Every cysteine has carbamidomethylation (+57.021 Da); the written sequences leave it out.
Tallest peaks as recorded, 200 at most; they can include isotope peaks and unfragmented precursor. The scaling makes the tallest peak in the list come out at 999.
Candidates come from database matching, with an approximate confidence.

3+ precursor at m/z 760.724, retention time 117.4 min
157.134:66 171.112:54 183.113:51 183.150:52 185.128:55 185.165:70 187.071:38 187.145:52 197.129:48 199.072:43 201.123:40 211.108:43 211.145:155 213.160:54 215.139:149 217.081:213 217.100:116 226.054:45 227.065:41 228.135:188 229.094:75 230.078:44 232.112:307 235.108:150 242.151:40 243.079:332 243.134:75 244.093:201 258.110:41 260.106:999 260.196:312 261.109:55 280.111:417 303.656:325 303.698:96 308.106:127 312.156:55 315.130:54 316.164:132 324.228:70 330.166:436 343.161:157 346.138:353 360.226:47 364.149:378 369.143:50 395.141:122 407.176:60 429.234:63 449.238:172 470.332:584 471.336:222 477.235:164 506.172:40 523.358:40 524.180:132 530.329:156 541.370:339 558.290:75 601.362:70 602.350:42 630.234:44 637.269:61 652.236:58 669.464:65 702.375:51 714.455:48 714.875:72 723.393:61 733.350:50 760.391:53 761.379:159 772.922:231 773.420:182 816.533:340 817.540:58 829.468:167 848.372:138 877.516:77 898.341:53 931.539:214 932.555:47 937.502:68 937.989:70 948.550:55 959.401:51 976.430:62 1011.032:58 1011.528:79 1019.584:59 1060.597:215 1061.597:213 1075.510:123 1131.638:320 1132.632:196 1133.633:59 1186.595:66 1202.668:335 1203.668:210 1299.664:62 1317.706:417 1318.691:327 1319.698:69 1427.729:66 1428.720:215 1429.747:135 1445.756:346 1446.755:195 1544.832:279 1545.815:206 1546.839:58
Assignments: 260.196 = y2 +IK, 187.145 = y3^2+ +I, 470.332 = y4 +P, 541.370 = y5 +A, 669.464 = y6 +K, 816.533 = y7 +F, 1060.597 = y9 +ED, 1131.638 = y10 +A, 1202.668 = y11 +A, 1317.706 = y12 +D, 1445.756 = y13 +Q, 723.393 = y13^2+, 1544.832 = y14 +V, 772.922 = y14^2+, 829.468 = y15^2+ +I, 937.502 = y17^2+ +SE, 1011.032 = y18^2+ +F, 260.106 = b2 +VC, 407.176 = b3 +F, 1427.729 = y13-H2O, 1428.720 = y13-NH3, 714.875 = y13-NH3^2+, 232.112 = a2, 183.150 = internal PI-CO, 185.165 = internal IV-CO, 187.071 = internal DA, 199.072 = internal SE-H2O, 211.145 = internal PI, 213.160 = internal IV, 215.139 = internal EI-CO, 217.081 = internal SE, 228.135 = internal VQ, 235.108 = internal FS, 243.134 = internal EI, 244.093 = internal QD, 258.110 = internal DAA, 280.111 = internal CF-CO, 308.106 = internal CF, 312.156 = internal SEI-H2O, 315.130 = internal QDA, 324.228 = internal PII, 330.166 = internal SEI, 343.161 = internal VQD, 346.138 = internal FSE-H2O, 364.149 = internal FSE, 395.141 = internal CFS, 429.234 = internal SEIV, 477.235 = internal FSEI, 524.180 = internal CFSE, 261.109 = b2 isotope, 471.336 = y4 isotope, 773.420 = y14^2+ isotope, 817.540 = y7 isotope, 1011.528 = y18^2+ isotope, 1061.597 = y9 isotope, 1132.632 = y10 isotope, 1133.633 = y10 2nd isotope, 1203.668 = y11 isotope, 1446.755 = y13 isotope
Best candidate: VCFSEIVQDAAEDFKAPIIK
Est. probability: 0.99
Modified residues: only the fixed ones | Monoisotopic mass: 2279.1508 Da | Explained intensity: 71% | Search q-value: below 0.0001 | Protein: histidine kinase (IGS65_003555, A0AAX1K4I9) | Residues: 265-284 | Observed mass: 2279.150 Da | Order not fixed by the main ion series: V1-C2, S4-E5, E12-D13, I19-K20

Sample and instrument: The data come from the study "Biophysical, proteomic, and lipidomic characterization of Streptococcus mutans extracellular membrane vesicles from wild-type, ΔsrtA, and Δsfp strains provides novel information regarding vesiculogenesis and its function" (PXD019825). The sample was sourced from Streptococcus mutans serotype C. The sample: material: cytoplasmic membrane; medium: Terleckyj defined medium; genotype: wild type. Peptides were produced with trypsin as the protease. Data were collected on Q Exactive HF.